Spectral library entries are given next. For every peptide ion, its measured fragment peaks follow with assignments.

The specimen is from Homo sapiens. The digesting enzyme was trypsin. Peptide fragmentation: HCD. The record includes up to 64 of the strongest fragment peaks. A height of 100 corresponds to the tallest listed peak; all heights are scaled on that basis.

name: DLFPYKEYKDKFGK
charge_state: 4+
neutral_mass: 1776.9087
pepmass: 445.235
120.080=52[immonium F] 129.102=60[y1-H2O+] 130.086=6[y1-NH3+] 136.075=14[immonium Y] 141.102=6
147.113=10[y1+] 156.102=5 157.133=10 175.119=10 183.112=8
184.097=3 185.128=4 201.123=100[a2+] 204.134=13[y2+] 217.133=5
229.118=13[b2+] 233.128=25[internal-PY-CO] 233.164=9 240.133=4 260.150=7
260.196=3 261.123=9[internal-PY] 271.143=3 292.165=9[internal-YK] 341.148=5
351.202=12[y3+] 389.217=4[internal-PYK] 405.212=3 409.219=3 421.207=5[internal-YKE]
443.243=7[y7++] 460.226=3 462.246=8 462.578=10 468.249=34[y11+++]
479.296=8[y4+] 498.760=5[y8-H2O++] 507.764=3[y8++] 517.272=3[y12+++] 518.260=9[internal-PYKE]
535.288=3[internal-YKDK] 546.277=6 549.300=4[internal-KEYK] 562.809=3[y9-H2O++] 563.302=3[y9-NH3++]
571.812=16[y9++] 576.312=4[y5-H2O+] 594.323=19[y5+] 600.382=6 637.822=5
644.338=6[y10-H2O++] 653.344=26[y10++] 659.361=5 692.864=5[y11-H2O++] 701.870=19[y11++]
722.417=7[y6+] 788.402=3 826.362=4 885.481=9[y7+] 919.439=3
996.506=4[y8-H2O+] 1014.524=14[y8+] 1034.467=5 1142.617=4[y9+]
Posterior probability: 0.99

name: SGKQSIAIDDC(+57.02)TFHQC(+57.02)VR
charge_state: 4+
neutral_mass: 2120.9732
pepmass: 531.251
101.071=10[immonium Q] 102.055=11 110.072=55[immonium H] 120.081=47[immonium F] 129.102=100
130.087=13 133.043=19[immonium C(cam)] 136.076=77 147.113=16 157.134=39[internal-IA-CO]
158.093=12[y1-NH3+] 171.076=9 173.128=19[internal-SI-CO] 175.119=58[y1+] 183.113=9[internal-SI-H2O]
185.056=8 185.128=14[internal-IA] 201.124=16[internal-SI] 207.111=15 231.061=14[internal-DD]
233.164=9 273.154=8[b3+] 274.187=10[y2+] 278.166=21 286.103=8
287.171=43 338.183=10 344.193=8[internal-KQS] 350.172=18[y5++] 383.119=12
401.130=10 401.213=15[b4+] 416.261=9 423.704=8[y6++] 434.217=27[y3+]
470.234=12[b5-H2O+] 471.223=9[b5-NH3+] 488.244=23[b5+] 497.284=13 509.269=9
520.252=29 544.255=8 545.248=12[y4-NH3+] 553.272=14 554.243=26[y8++]
562.274=57[y4+] 583.318=8[b6-H2O+] 586.369=18 601.330=10[b6+] 607.629=14
611.758=17[y9++] 655.343=9[b7-NH3+] 669.271=32[y10++] 670.262=10 672.369=16[b7+]
682.312=9[y5-NH3+] 694.326=9 699.334=82[y5+] 714.415=15 725.814=8[y11++]
760.419=10 827.496=12 846.403=42[y6+] 947.451=26[y7+]
Posterior probability: 0.99

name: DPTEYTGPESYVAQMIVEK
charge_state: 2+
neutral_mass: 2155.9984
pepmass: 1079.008
129.103=8[y1-H2O+] 130.086=8[y1-NH3+] 136.076=13[immonium Y] 147.113=15[y1+] 171.113=7[internal-VA]
181.097=10[internal-PT-H2O] 185.092=24[a2+] 199.108=12[internal-PT] 213.087=34[b2+] 227.103=9[internal-PE]
231.098=16[internal-TE] 258.145=18[y2-H2O+] 265.118=9[internal-YT] 276.155=24[y2+] 278.113=16
284.124=7[internal-GPE] 296.124=60[b3-H2O+] 310.140=16[internal-PTE-H2O] 314.135=54[b3+] 328.150=24[internal-PTE]
375.224=53[y3+] 376.151=10[internal-TEY-H2O] 394.161=11[internal-TEY] 397.169=10 407.156=16
415.183=12[a4+] 425.167=87[b4-H2O+] 443.178=100[b4+] 477.198=7[internal-PESY] 488.308=23[y4+]
491.222=12 509.188=8 561.220=7 574.253=8 578.245=31[a5+]
588.230=12[b5-H2O+] 606.240=73[b5+] 617.257=7 619.350=23[y5+] 662.267=8
670.286=7 689.276=27[b6-H2O+] 697.349=7[y12++] 707.288=61[b6+] 728.287=7
730.380=7[y6-NH3+] 746.298=28[b7-H2O+] 747.405=18[y6+] 764.308=26[b7+] 776.380=7
818.443=52[y7+] 917.514=23[y8+] 1069.991=7 1070.500=14[p-NH3++] 1076.497=8
1167.613=20[y10+] 1296.622=7 1340.576=7 1393.705=68[y12+] 1450.725=90[y13+]
1451.728=93[y13+ iso1] 1551.772=67[y14+] 1714.838=26[y15+] 1715.836=39[y15+ iso1]
Posterior probability: 0.99

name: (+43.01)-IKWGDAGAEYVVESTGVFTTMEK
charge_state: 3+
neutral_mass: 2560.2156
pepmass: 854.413
120.080=24[immonium F] 129.102=72[a1+] 136.075=100[immonium Y] 159.091=10[immonium W] 172.027=9
211.983=9 229.118=15[internal-VE] 235.143=21 240.133=9 258.144=9[y2-H2O+]
268.165=10[b2-NH3+] 276.154=17[y2+] 384.654=10 407.194=14[y3+] 432.112=9
448.273=9 471.268=10[b3+] 485.028=9 490.231=12[y4-H2O+] 508.244=36[y4+]
549.299=10 566.432=9 609.290=35[y5+] 701.333=9 703.496=9
710.830=15 729.353=10 741.335=10 756.357=55[y6+] 772.619=10
815.368=39 863.083=9 875.685=10 893.833=10 912.452=33[y8+]
913.444=17 928.443=10 937.796=9 954.419=9[b9-NH3+] 961.664=10
971.457=44[b9+] 972.448=22 978.426=39 1010.476=9 1049.467=9
1074.495=9 1077.499=43 1091.511=17 1096.019=10 1100.519=17[y10+]
1134.503=22[b10+] 1211.558=13[y11-H2O+] 1212.907=13 1229.555=20[y11+] 1288.805=9
1328.629=16[y12+] 1396.795=10 1417.585=10 1496.381=9 1501.097=14
1590.850=10 1672.002=9 1685.294=10 1887.214=10
Posterior probability: 0.99